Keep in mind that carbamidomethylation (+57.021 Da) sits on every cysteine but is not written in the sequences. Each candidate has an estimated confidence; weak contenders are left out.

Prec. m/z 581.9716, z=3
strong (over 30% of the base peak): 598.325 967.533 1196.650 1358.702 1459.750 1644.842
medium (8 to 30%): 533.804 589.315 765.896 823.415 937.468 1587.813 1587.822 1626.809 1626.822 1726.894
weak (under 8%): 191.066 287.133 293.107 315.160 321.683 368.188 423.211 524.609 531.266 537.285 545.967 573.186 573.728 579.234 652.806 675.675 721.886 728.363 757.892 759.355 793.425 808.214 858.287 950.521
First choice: VGGATYQ(+0.98)VPVEVRPDR
Match probability: 0.99
Could also be: -
Mods: deamidation on Q7
Chemical formula: C76H122N22O25
Precursor error: -1.2 ppm
Cleavages seen: 9 of 15
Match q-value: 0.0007
Protein: Small ribosomal subunit protein uS7 (rpsG, B8H415)
Protein positions: 81-96
Species: Caulobacter vibrioides
Precursor neutral mass: 1742.893 Da
Order taken from the database: P9-E11, V12-R16
Marked peaks: 321.683 = y5++, 967.533 = y8, 533.804 = y9++, 598.325 = y10++, 1358.702 = y11, 1459.750 = y12, 765.896 = y13++, 1587.813 = y14, 1644.842 = y15, 950.521 = y8-NH3, 589.315 = y10-H2O++, 1626.822 = y15-H2O, 368.188 = b5-H2O, 531.266 = b6-H2O, 759.355 = b8-H2O, 287.133 = int GGAT

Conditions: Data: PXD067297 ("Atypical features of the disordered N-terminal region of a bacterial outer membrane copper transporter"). Sample: Caulobacter vibrioides NA1000. Sample conditions: strain: NA1000; medium: PYE. The protease here was trypsin. The experiment used timsTOF Pro as its mass spectrometer.